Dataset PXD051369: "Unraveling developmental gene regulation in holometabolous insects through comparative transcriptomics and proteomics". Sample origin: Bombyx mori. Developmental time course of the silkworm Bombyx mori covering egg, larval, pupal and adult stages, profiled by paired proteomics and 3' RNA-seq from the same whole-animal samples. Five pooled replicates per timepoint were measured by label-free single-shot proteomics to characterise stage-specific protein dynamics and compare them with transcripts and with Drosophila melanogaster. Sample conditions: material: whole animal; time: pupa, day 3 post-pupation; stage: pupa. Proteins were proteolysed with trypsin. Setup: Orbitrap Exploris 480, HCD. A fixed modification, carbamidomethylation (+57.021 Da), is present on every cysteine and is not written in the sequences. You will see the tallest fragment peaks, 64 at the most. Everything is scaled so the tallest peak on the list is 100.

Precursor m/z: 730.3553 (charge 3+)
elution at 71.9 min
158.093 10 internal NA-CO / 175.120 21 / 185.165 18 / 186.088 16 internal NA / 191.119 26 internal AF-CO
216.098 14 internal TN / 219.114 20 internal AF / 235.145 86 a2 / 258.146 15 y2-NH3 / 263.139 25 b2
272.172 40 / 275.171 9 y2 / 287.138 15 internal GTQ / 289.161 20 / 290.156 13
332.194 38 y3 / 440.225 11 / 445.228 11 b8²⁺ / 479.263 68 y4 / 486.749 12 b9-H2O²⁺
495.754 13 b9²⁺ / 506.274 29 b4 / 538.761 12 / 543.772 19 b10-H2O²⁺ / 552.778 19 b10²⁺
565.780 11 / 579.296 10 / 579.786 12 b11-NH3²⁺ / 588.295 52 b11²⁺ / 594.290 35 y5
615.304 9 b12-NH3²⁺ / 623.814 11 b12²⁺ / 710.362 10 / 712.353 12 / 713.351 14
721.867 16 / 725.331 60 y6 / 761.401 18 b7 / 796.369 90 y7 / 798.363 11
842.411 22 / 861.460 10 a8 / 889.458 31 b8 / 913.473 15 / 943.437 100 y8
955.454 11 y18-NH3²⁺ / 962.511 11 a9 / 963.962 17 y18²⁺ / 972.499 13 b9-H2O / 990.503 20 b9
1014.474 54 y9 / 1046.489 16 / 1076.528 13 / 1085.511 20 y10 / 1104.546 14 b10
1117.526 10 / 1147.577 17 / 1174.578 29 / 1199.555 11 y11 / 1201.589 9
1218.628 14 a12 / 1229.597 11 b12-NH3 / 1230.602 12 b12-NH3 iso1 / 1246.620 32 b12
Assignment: VYSRPGTQTNAAFAMDFGQK
Estimated confidence: 0.99
Elemental formula: C96H145N27O30S
Matched intensity: 76%
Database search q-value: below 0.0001
Neutral mass: 2188.044 Da
Order not shown by the fragments: V1-Y2, S3-R4, P5-T7, Q19-K20